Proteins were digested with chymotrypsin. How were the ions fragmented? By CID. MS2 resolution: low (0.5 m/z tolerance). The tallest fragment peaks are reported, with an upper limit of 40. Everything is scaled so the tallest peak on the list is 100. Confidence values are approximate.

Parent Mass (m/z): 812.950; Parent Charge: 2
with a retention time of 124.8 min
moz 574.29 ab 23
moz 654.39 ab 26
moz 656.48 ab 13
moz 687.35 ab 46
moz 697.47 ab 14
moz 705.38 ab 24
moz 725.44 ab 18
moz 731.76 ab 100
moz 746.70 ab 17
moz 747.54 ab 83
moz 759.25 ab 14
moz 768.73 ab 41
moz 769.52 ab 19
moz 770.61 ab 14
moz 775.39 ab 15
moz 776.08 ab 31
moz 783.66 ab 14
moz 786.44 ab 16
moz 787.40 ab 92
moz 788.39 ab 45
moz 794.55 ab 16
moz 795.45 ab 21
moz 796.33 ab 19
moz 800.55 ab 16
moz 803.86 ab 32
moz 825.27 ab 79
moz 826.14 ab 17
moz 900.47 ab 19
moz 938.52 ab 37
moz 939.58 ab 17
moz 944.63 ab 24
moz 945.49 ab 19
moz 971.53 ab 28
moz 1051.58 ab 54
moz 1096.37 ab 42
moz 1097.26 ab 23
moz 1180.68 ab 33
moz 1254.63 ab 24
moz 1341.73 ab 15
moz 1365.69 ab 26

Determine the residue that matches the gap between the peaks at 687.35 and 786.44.
Peak-to-peak difference 99.09; matches valine (V), residue mass 99.07.

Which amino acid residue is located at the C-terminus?
The residue is leucine or isoleucine (L/I).

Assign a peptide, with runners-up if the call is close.
IGISPSVANVIEGQQL - 99%

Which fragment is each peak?
574.29 [y5+]; 654.39 [b7+]; 687.35 [y6+]; 725.44 [b8+]; 786.44 [y7+]; 803.86 [parent-H2O++]; 900.47 [y8+]; 938.52 [b10+]; 939.58 [b10+ M+1]; 971.53 [y9+]; 1051.58 [b11+]; 1180.68 [b12+]; 1254.63 [y12+]; 1341.73 [y13+]; 1365.69 [b14+]

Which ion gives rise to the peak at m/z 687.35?
What appears at m/z 687.35 is y6+, namely the last 6 residues (IEGQQL), charge 1+.

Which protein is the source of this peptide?
Hemicentin-1 (HMCN1, Q96RW7), residues 892 to 907.